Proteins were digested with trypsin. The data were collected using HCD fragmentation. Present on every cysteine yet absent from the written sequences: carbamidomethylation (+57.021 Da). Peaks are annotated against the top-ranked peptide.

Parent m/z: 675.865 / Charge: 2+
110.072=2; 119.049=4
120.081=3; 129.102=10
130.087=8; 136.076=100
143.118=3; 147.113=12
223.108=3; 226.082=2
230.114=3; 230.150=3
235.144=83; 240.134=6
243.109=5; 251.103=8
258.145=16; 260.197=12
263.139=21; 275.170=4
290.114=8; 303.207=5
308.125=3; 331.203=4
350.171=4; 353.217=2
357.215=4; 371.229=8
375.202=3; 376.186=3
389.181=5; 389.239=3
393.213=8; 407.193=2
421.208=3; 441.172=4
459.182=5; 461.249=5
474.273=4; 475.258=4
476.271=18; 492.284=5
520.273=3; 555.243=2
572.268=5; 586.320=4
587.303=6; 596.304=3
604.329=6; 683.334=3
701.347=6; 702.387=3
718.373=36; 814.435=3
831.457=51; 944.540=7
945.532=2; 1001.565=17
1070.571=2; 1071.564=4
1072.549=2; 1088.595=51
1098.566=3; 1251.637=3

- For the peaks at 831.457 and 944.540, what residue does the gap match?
  The observed gap, 113.083, agrees with the residue mass of leucine or isoleucine (L/I), 113.084.

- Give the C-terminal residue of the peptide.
  K, that is, lysine.

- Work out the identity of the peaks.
  129.10 y1-H2O
130.09 y1-NH3
136.08 immonium Y
147.11 y1
223.11 int(YS-CO)
235.14 a2
240.13 int(SGI-H2O)
243.11 int(NQ)
251.10 int(YS)
258.15 int(SGI)
260.20 y2
263.14 b2
290.11 int(YSG-H2O)
308.13 int(YSG)
350.17 b3
371.23 y3-H2O
389.18 b4-H2O
389.24 y3
407.19 b4
421.21 int(YSGI)
459.18 int(NQSE)
476.27 y4
492.28 y9-H2O²⁺
520.27 b5
586.32 y5-H2O
587.30 y5-NH3
604.33 y5
701.35 y6-NH3
718.37 y6
814.44 y7-NH3
831.46 y7
944.54 y8
1001.57 y9
1071.56 y10-NH3
1088.60 y10

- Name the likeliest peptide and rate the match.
  VYSGILNQSEIK 99%

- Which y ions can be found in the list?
  y1, y2, y3, y4, y5, y6, y7, y8, y9 and y10.

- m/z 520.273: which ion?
  The peak at m/z 520.273 is the ion b5, which here means the first 5 residues (VYSGI), charge 1+.

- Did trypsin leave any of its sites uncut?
  There are none.

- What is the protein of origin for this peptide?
  Coagulation factor XI (F11, P03951), residues 444 to 455.